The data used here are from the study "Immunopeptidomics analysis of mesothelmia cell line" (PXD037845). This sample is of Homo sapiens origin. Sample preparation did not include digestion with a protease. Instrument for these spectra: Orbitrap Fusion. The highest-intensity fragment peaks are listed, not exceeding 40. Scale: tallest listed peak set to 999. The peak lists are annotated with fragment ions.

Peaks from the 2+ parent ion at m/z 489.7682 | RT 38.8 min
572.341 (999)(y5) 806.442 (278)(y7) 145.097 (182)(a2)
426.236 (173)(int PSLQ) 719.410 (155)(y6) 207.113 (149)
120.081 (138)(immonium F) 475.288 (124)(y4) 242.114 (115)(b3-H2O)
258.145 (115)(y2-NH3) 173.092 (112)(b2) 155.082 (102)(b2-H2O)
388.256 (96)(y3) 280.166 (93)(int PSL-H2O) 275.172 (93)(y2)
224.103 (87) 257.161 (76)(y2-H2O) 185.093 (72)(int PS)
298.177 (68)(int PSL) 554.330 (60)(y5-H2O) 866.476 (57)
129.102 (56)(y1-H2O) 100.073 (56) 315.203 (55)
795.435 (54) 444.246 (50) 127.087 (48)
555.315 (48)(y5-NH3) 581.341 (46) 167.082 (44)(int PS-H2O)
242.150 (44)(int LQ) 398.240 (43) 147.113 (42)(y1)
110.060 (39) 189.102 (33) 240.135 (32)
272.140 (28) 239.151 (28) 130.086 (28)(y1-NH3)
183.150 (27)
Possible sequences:
- ATSFPSLQK - 99%
Modifications: none | Molecular formula: C44H71N11O14 | Theoretical neutral mass: 977.5182 Da | Precursor error: +3.7 ppm | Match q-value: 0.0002 | Protein match: Zinc finger homeobox protein 4 (ZFHX4, Q86UP3) | Protein's organism: Homo sapiens | Order taken from the database: A1-T2